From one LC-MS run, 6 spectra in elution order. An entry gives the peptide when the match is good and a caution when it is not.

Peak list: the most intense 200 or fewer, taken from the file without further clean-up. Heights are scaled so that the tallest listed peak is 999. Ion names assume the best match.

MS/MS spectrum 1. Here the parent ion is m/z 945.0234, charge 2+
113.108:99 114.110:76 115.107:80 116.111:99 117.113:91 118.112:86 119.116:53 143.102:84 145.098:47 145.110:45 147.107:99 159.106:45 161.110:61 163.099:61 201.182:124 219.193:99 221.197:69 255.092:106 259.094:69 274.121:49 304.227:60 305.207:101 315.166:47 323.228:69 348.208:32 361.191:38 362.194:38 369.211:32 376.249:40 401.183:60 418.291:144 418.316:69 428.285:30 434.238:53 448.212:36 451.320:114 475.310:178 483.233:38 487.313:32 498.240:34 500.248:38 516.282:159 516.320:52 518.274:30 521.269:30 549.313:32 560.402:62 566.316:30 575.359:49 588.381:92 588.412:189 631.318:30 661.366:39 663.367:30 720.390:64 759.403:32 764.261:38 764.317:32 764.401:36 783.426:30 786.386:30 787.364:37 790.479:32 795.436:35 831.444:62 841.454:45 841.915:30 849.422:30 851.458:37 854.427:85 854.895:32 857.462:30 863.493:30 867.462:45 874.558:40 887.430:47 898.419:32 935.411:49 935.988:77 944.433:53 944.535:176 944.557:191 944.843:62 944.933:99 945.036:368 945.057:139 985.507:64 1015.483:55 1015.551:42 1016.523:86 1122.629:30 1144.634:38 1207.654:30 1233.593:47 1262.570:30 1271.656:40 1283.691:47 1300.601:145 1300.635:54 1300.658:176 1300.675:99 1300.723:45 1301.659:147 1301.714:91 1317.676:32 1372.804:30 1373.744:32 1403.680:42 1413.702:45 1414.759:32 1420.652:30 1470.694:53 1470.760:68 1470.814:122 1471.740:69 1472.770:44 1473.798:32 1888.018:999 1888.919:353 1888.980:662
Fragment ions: [(516.282, "y4"), (631.318, "y5"), (831.444, "y7"), (1300.658, "y12"), (1470.760, "y14"), (418.291, "b1"), (475.310, "b2"), (588.412, "b3"), (1144.634, "b9"), (560.402, "a3"), (113.108, "reporter"), (114.110, "reporter"), (115.107, "reporter"), (116.111, "reporter"), (117.113, "reporter"), (118.112, "reporter"), (119.116, "reporter"), (1301.659, "y12 iso1")]
Sequence: [iTRAQ8plex]-IGLPTSPSSLDVQNR picked at isotope +1 (55%)
Measured neutral mass: 1888.032 Da (M+1 peak)

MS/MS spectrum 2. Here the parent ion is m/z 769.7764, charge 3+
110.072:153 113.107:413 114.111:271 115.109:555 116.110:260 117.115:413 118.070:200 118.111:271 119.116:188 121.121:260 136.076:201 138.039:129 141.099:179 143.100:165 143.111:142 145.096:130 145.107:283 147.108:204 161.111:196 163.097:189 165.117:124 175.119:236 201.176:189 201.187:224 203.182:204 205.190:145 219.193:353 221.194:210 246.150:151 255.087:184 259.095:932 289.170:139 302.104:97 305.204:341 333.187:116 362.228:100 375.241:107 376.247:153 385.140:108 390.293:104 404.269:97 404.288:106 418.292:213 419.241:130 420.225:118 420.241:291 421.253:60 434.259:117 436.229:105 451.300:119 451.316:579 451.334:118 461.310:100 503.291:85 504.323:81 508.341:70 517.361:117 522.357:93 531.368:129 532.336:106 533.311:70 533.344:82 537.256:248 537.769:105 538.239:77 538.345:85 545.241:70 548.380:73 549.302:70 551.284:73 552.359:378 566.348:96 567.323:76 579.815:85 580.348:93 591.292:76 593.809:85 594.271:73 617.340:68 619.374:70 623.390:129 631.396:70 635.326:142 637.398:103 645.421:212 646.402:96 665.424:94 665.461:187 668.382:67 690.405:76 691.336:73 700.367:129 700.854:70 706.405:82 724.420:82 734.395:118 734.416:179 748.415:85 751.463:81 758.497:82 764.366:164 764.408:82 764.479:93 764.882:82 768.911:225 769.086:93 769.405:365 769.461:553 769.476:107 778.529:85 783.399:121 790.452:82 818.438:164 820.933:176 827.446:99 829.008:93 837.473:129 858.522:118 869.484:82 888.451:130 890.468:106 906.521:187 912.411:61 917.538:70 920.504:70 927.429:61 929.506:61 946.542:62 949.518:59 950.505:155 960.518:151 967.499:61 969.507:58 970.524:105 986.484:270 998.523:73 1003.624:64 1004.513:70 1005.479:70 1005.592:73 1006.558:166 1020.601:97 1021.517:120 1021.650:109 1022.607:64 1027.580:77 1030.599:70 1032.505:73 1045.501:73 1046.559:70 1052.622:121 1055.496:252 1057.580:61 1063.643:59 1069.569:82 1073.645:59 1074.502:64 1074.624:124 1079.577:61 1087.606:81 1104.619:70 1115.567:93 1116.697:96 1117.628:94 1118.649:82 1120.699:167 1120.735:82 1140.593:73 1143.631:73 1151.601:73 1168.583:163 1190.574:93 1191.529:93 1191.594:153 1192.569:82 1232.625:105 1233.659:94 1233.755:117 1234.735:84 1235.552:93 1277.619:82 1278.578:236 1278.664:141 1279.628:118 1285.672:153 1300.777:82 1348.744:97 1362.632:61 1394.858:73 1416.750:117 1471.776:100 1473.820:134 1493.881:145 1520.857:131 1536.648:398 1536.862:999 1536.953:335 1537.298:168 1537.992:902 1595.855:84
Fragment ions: [(451.316, "y1"), (552.359, "y2"), (665.461, "y3"), (778.529, "y4"), (420.241, "b1"), (635.326, "b4"), (734.395, "b5"), (436.229, "b6^2"), (986.484, "b7"), (537.256, "b8^2"), (593.809, "b9^2"), (1285.672, "b10"), (700.367, "b11^2"), (820.933, "b13^2"), (1003.624, "y6-NH3"), (906.521, "y14-NH3^2"), (1055.496, "b8-H2O"), (1168.583, "b9-H2O"), (706.405, "a5"), (110.072, "imm(H)"), (113.107, "reporter"), (114.111, "reporter"), (115.109, "reporter"), (116.110, "reporter"), (117.115, "reporter"), (118.111, "reporter"), (119.116, "reporter"), (121.121, "reporter")]
Sequence: [iTRAQ8plex]-DGTGVHDSIVNQLLTK[iTRAQ8plex] picked at isotope +2 (95%)
Molecular formula: C86[13C]14H169N27[15N]2O32
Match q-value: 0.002
Measured neutral mass: 2306.307 Da (M+2 peak)

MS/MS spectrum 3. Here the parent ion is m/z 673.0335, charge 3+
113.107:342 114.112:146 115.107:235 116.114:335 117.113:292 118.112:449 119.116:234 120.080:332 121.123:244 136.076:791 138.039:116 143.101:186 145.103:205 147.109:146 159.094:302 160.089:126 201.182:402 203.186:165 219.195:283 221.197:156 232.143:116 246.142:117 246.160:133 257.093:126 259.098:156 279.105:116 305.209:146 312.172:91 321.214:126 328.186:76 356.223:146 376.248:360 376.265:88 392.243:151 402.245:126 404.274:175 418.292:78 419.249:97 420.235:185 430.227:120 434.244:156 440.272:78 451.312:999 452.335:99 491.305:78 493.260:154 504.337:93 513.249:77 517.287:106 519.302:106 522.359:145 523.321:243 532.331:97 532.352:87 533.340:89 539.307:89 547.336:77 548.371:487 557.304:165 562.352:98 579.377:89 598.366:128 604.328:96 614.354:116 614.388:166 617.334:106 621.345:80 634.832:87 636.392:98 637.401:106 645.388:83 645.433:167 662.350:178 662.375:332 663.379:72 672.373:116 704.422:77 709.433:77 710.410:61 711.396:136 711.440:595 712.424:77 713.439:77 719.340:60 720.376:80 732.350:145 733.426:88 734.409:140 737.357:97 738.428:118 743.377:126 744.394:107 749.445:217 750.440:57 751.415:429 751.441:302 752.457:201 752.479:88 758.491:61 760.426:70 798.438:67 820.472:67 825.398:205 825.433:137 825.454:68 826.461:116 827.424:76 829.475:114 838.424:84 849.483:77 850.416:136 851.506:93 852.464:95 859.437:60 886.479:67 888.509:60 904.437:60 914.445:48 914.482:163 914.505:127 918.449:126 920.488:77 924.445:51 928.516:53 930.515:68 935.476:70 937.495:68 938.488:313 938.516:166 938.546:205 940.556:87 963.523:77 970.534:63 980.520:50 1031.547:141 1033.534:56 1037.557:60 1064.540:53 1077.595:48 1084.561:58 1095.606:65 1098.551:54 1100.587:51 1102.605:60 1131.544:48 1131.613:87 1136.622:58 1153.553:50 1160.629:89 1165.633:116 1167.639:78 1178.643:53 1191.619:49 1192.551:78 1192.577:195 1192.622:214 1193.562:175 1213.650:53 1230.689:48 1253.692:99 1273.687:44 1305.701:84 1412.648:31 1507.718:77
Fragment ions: [(451.312, "y1"), (614.388, "y2"), (711.440, "y3"), (356.223, "y3^2"), (1102.605, "y6"), (376.248, "b1"), (523.321, "b2"), (636.392, "b3"), (751.441, "b4"), (914.482, "b5"), (1192.577, "b7"), (733.426, "b4-H2O"), (136.076, "imm(Y)"), (113.107, "reporter"), (114.112, "reporter"), (115.107, "reporter"), (116.114, "reporter"), (117.113, "reporter"), (118.112, "reporter"), (119.116, "reporter"), (637.401, "b3 iso1")]
Sequence: [iTRAQ8plex]-AFLDYYDIPYK[iTRAQ8plex] picked at isotope +1 (99%)
Molecular formula: C84[13C]14H142N18[15N]2O25
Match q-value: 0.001
Measured neutral mass: 2016.079 Da (M+1 peak)

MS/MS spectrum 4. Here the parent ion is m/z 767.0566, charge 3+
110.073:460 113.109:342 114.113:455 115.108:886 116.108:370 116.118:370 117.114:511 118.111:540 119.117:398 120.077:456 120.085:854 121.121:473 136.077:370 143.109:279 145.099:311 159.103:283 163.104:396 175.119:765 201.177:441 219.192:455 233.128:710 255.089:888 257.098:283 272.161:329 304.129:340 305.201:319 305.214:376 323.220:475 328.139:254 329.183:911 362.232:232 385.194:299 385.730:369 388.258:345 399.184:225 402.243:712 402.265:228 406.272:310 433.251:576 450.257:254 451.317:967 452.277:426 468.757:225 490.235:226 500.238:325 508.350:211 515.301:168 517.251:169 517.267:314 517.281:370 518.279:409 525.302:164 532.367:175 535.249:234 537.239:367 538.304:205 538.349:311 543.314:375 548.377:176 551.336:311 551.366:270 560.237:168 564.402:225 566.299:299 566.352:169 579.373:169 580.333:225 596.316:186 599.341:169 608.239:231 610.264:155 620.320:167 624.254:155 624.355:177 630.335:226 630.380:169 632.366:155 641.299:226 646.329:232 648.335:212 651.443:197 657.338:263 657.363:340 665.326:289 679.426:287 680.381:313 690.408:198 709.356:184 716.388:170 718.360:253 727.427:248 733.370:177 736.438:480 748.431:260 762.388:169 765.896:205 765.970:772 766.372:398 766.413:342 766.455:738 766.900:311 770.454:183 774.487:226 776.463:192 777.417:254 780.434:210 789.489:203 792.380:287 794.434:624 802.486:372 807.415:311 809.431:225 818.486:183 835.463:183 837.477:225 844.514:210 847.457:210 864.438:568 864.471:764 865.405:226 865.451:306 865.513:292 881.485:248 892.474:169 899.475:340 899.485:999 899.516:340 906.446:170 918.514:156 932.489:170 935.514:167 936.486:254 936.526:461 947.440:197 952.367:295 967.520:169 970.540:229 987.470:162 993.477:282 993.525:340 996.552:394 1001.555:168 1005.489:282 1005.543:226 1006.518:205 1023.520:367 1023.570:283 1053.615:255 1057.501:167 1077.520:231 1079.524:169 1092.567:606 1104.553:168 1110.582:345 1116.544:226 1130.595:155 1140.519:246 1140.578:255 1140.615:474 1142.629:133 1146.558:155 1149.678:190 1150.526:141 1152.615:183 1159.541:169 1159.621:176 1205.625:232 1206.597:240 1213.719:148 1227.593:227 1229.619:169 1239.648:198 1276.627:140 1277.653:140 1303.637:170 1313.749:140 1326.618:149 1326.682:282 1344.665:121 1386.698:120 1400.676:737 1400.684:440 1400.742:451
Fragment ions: [(175.119, "y1"), (402.243, "y3"), (517.267, "y4"), (777.417, "y6"), (864.471, "y7"), (1140.578, "y9"), (1303.637, "y10"), (1400.684, "y11"), (947.440, "y15^2"), (543.314, "b2"), (272.161, "b2^2"), (657.363, "b3"), (329.183, "b3^2"), (770.454, "b4"), (385.730, "b4^2"), (899.485, "b5"), (996.552, "b6"), (1159.621, "b7"), (718.360, "b9^2"), (500.238, "y4-NH3"), (525.302, "b2-H2O"), (881.485, "b5-H2O"), (709.356, "b9-H2O^2"), (110.073, "imm(H)"), (136.077, "imm(Y)"), (305.214, "whole tag"), (113.109, "reporter"), (114.113, "reporter"), (115.108, "reporter"), (116.108, "reporter"), (116.118, "reporter"), (117.114, "reporter"), (118.111, "reporter"), (119.117, "reporter"), (121.121, "reporter")]
Sequence: [iTRAQ8plex]-THNLEPYFESFIN[Deamidated]NLR (98%)
Molecular formula: C98[13C]7H155N26[15N]O31
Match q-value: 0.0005
Measured neutral mass: 2298.148 Da

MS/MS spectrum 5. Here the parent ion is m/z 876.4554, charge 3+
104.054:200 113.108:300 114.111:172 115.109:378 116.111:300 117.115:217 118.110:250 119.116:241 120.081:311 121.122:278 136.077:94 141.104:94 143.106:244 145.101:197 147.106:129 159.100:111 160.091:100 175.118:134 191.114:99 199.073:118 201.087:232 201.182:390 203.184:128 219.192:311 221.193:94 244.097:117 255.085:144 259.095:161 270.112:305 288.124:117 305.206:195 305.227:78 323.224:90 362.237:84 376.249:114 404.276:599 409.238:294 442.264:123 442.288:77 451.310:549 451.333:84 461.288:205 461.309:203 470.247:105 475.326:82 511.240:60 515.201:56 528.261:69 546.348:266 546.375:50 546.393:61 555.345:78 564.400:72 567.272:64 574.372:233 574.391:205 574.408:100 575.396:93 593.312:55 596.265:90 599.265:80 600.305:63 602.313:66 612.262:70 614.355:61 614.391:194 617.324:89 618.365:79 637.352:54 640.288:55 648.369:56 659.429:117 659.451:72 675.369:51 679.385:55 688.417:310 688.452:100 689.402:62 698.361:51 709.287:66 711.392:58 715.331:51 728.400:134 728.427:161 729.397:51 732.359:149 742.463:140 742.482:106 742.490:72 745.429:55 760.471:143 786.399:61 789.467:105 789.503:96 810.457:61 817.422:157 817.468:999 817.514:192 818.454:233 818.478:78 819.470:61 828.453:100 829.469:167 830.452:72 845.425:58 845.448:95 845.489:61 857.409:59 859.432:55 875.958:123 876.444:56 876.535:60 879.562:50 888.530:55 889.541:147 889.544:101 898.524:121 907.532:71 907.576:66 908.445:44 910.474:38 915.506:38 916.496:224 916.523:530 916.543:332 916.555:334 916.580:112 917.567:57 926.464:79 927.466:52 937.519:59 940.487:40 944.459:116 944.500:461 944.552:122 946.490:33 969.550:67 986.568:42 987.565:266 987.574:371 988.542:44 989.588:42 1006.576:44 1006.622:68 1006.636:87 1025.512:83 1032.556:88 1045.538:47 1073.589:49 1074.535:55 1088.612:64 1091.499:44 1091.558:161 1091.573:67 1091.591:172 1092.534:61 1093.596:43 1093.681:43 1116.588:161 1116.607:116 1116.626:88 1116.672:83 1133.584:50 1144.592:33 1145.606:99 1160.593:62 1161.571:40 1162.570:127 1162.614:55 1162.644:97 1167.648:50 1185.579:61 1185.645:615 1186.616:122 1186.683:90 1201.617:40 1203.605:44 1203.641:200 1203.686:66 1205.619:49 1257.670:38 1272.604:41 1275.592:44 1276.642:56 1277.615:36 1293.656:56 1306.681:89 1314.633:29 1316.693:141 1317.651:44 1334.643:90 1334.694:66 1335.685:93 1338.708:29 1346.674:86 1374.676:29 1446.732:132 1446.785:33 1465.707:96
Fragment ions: [(451.310, "y1"), (614.391, "y2"), (728.427, "y3"), (829.469, "y4"), (944.500, "y5"), (1091.558, "y6"), (1162.614, "y7"), (1293.656, "y8"), (404.276, "b1"), (461.309, "b2"), (574.391, "b3"), (688.417, "b4"), (817.468, "b5"), (916.543, "b6"), (987.574, "b7"), (1116.626, "b8"), (1203.641, "b9"), (1334.694, "b10"), (1465.707, "b11"), (711.392, "y3-NH3"), (1074.535, "y6-NH3"), (1144.592, "y7-H2O"), (898.524, "b6-H2O"), (969.550, "b7-H2O"), (1185.645, "b9-H2O"), (1186.616, "b9-NH3"), (1316.693, "b10-H2O"), (1317.651, "b10-NH3"), (546.393, "a3"), (876.444, "prec^3"), (104.054, "imm(M)"), (136.077, "imm(Y)"), (113.108, "reporter"), (114.111, "reporter"), (115.109, "reporter"), (116.111, "reporter"), (117.115, "reporter"), (118.110, "reporter"), (119.116, "reporter"), (121.122, "reporter"), (575.396, "b3 iso1"), (818.478, "b5 iso1")]
Sequence: [iTRAQ8plex]-VGINEVAESMMAFN[Deamidated]TNYK[iTRAQ8plex] (98%)
Molecular formula: C101[13C]14H183N27[15N]2O36S2
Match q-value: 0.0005
Measured neutral mass: 2626.344 Da

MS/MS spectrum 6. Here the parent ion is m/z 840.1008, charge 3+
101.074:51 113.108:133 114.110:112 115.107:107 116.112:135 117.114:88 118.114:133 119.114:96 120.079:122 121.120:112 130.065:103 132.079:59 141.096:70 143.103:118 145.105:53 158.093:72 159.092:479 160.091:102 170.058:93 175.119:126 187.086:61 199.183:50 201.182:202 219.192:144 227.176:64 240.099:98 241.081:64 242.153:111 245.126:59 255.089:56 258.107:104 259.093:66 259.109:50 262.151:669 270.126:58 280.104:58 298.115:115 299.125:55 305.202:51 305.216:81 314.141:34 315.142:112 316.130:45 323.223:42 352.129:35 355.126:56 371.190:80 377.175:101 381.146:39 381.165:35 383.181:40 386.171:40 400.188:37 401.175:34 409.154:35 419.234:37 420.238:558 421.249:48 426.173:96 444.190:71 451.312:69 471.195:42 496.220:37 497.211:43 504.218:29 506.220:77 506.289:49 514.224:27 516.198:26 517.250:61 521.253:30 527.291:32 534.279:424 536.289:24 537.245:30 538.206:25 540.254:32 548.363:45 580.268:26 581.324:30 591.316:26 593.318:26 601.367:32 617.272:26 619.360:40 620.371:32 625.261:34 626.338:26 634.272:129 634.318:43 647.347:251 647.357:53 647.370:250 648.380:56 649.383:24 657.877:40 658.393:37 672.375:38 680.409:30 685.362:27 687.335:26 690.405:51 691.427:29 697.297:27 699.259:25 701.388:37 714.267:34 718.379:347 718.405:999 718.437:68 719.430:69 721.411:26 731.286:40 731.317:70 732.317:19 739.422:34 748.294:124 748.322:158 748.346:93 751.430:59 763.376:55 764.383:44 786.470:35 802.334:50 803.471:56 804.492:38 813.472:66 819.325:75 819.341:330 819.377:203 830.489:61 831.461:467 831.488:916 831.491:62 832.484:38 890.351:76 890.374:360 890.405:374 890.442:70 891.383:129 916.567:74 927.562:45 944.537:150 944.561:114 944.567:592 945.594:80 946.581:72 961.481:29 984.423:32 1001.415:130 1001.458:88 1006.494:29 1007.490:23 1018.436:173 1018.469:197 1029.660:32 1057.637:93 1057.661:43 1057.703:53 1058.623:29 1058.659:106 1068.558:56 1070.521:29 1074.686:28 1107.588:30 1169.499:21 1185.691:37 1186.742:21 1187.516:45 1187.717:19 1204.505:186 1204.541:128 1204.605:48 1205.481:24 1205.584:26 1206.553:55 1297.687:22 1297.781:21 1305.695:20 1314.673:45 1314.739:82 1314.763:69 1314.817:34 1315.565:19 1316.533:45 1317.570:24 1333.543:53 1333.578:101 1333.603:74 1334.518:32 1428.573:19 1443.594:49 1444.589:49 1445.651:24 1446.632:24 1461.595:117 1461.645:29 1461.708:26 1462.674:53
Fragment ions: [(175.119, "y1"), (262.151, "y2"), (377.175, "y3"), (506.220, "y4"), (634.272, "y5"), (748.322, "y6"), (890.405, "y8"), (1018.469, "y9"), (1204.541, "y10"), (1333.578, "y11"), (1461.645, "y12"), (731.317, "y12^2"), (420.238, "b1"), (534.279, "b2"), (647.370, "b3"), (718.405, "b4"), (831.488, "b5"), (944.567, "b6"), (1057.637, "b7"), (1314.763, "b9"), (158.093, "y1-NH3"), (245.126, "y2-NH3"), (731.286, "y6-NH3"), (802.334, "y7-NH3"), (401.175, "y7-H2O^2"), (1001.415, "y9-NH3"), (1187.516, "y10-NH3"), (1315.565, "y11-H2O"), (1316.533, "y11-NH3"), (1444.589, "y12-NH3"), (517.250, "b2-NH3"), (701.388, "b4-NH3"), (813.472, "b5-H2O"), (927.562, "b6-NH3"), (506.289, "a2"), (619.360, "a3"), (690.405, "a4"), (1029.660, "a7"), (199.183, "internal LL-CO"), (227.176, "internal LL"), (240.099, "internal QE-H2O"), (258.107, "internal QE"), (316.130, "internal EW"), (371.190, "internal LQE"), (444.190, "internal QEW"), (159.092, "imm(W)"), (305.216, "whole tag"), (113.108, "reporter"), (114.110, "reporter"), (115.107, "reporter"), (116.112, "reporter"), (117.114, "reporter"), (118.114, "reporter"), (119.114, "reporter"), (121.120, "reporter"), (648.380, "b3 iso1"), (649.383, "b3 iso2"), (832.484, "b5 iso1")]
Sequence: [iTRAQ8plex]-N[Deamidated]NLALLLQEWQAANQEDSR (95%)
Molecular formula: C101[13C]7H172N31[15N]O37
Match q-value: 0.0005
Measured neutral mass: 2517.281 Da

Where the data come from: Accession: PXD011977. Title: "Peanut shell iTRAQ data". The sample was prepared from Arachis hypogaea. Experimental condition: run type: fraction series; material: shell; extract: high-pH reversed-phase peptide fraction; itraq channels: mixed treatment conditions. Proteins were digested with trypsin. The instrument in this experiment was TripleTOF 5600.